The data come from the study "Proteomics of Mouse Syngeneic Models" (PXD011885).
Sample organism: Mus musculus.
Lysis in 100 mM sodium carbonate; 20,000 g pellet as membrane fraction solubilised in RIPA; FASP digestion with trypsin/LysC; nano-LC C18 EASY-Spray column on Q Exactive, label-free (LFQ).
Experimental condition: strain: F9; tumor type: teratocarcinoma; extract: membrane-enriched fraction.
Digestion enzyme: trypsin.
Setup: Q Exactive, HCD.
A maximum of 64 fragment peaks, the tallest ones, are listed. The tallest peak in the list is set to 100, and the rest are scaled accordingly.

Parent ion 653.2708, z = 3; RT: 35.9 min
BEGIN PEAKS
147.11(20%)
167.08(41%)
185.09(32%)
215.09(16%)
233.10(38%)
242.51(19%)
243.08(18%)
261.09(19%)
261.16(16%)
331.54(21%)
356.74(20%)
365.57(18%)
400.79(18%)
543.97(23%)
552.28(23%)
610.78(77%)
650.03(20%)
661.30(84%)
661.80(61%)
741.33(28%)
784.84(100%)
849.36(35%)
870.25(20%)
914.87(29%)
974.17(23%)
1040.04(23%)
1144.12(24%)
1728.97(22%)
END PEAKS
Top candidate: EMESC[Carbamidomethyl]TSEAERDGSGANK
Confidence: 90%
Other candidates: n/a
Formula: C73H120N24O35S2; Matched intensity: 52%; Cleavages seen: 8 of 17; Source protein: Proline dehydrogenase 1, mitochondrial (Prodh, Q9WU79); Precursor neutral mass: 1956.791 Da
Labelled peaks:
y1	147.11
a2	233.10
b2-H2O	243.08
b2	261.09
y2	261.16
y12++	610.78
y13++	661.30
y14++	741.33
y15++	784.84
y16++	849.36
y17++	914.87